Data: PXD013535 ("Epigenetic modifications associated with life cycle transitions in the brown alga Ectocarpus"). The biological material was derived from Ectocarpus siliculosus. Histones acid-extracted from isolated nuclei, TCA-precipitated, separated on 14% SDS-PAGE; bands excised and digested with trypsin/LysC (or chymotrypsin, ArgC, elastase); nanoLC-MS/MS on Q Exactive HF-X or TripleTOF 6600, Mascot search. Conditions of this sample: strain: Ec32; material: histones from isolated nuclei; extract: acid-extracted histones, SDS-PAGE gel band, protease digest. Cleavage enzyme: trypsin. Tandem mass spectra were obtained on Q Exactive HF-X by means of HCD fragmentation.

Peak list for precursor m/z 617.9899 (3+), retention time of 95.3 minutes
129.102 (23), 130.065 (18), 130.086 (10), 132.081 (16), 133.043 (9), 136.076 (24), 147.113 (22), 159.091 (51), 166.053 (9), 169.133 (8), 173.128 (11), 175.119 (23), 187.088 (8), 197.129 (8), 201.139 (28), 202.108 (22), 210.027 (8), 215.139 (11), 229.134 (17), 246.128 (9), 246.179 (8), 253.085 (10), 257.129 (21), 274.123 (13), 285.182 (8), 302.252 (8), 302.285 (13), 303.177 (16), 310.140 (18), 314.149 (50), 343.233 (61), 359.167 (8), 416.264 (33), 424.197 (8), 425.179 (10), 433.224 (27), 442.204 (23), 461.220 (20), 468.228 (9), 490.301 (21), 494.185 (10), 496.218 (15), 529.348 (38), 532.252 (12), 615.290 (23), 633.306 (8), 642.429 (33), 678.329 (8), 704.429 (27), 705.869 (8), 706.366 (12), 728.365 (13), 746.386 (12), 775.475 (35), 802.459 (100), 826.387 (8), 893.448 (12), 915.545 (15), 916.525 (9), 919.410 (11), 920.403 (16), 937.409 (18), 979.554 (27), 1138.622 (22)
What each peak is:
ion	m/z
y(1)	175.12
y(2)	303.18
y(3)	416.26
y(4)	529.35
y(5)	642.43
y(6)	802.46
y(7)	915.55
b(3)	314.15
b(4)	442.20
b(8)	937.41
b(4)-H2O	424.20
b(4)-NH3	425.18
b(8)-H2O	919.41
b(8)-NH3	920.40
PPD internal	310.14
PPDW internal	496.22
imm C(cam)	133.04
imm W	159.09
First choice: QANQPPDWIC[Carbamidomethyl]LLLQR
ID confidence: very strong
Modified residues: carbamidomethylation on C10
Formula: C82H130N24O23S
Mass error: +0.9 ppm
Backbone bonds with an ion: 9 of 14
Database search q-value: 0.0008
Protein: Uncharacterized protein (Esi_0161_0022, D7FLT4)
Residues: 64-78
Precursor neutral mass: 1850.948 Da